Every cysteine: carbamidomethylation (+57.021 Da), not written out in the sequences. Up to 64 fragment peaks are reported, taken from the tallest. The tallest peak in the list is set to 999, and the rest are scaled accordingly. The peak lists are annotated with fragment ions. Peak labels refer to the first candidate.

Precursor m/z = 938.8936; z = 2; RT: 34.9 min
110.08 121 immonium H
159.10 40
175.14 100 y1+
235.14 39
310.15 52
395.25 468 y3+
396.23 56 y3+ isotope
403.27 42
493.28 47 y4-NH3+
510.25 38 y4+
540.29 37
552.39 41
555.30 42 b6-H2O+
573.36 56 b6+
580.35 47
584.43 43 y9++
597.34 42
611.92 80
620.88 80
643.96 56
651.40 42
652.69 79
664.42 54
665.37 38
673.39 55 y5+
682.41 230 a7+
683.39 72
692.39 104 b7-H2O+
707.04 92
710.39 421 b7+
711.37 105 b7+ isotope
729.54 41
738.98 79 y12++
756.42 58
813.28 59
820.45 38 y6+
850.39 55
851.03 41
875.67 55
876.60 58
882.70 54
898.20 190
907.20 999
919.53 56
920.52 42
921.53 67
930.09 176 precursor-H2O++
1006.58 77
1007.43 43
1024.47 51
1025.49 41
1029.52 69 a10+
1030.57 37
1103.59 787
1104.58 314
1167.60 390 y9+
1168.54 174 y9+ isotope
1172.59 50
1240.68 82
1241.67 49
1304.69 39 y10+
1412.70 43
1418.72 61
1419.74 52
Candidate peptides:
  LGTEGDHPSYM[Oxidation]YDGYR (prob. 0.99)
Calculated monoisotopic mass: 1875.7734 Da
Precursor mass error: -0.4 ppm
Intensity explained: 39%
Bonds covered: 8 of 15
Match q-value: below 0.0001
Protein match: Uncharacterized protein (TGME49_258090, S8GBZ2)
Precursor neutral mass: 1875.773 Da

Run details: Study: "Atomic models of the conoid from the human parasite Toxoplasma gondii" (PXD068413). Material from Toxoplasma gondii was analysed. Digested with trypsin. The instrument used was Orbitrap Eclipse. Fragments were measured at unit resolution, so match them within 0.5 m/z.